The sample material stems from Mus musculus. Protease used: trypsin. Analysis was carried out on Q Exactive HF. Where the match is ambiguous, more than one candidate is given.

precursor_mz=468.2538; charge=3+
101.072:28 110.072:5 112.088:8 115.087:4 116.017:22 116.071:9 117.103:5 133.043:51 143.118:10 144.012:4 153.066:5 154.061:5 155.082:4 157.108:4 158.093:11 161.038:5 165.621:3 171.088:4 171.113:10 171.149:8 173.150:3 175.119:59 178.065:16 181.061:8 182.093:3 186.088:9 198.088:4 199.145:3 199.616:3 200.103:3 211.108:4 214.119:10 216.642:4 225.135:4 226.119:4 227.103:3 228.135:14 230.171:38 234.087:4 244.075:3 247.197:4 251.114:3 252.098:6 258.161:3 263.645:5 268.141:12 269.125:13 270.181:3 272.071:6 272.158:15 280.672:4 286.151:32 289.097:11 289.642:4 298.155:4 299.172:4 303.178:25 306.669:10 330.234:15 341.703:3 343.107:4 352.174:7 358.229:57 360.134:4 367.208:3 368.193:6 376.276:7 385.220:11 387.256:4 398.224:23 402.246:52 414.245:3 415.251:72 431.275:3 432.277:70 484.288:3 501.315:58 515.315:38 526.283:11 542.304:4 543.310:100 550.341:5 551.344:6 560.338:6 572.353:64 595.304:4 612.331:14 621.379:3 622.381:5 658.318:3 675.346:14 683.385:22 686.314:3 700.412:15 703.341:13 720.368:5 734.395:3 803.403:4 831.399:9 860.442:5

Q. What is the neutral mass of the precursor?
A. From (m/z − 1.00728) × 3 we get 1401.740 Da.

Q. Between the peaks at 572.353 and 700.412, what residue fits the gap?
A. Taking the difference yields 128.059, in agreement with glutamine (Q), residue mass 128.059.

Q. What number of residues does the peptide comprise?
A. It has 10 residues.

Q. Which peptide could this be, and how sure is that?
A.
1. [+229.1629]-QGQC[+57.0215]QAVVQR	near certain

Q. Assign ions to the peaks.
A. imm Q at 101.072, imm R-17 at 112.088, imm C(cam) at 133.043, internal-AV-28 at 143.118, y1-18 at 157.108, y1-17 at 158.093, internal-AV at 171.113, internal-VV-28 at 171.149, y1 at 175.119, internal-GQ at 186.088, internal-VV at 199.145, internal-QA at 200.103, internal-VQ at 228.135, cleaved tag at 230.171, internal-AVV at 270.181, y2-17 at 286.151, internal-QC[+57.0215] at 289.097, internal-QAV at 299.172, y2 at 303.178, a1 at 330.234, b1 at 358.229, internal-C[+57.0215]QA at 360.134, y3-17 at 385.220, a2 at 387.256, b2-17 at 398.224, y3 at 402.246, b2 at 415.251, y4-17 at 484.288, y4 at 501.315, a3 at 515.315, b3-17 at 526.283, b3 at 543.310, y5 at 572.353, a4 at 675.346, y6-17 at 683.385, b4-17 at 686.314, y6 at 700.412, b4 at 703.341, a5 at 803.403, b5 at 831.399, y7 at 860.442

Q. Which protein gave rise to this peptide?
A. Telethonin (Tcap, O70548), residues 54 to 63 (shared; other genes: 1).

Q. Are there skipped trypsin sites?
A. None present.

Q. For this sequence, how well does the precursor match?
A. The error is +3.3 ppm relative to the theoretical m/z of 468.2523.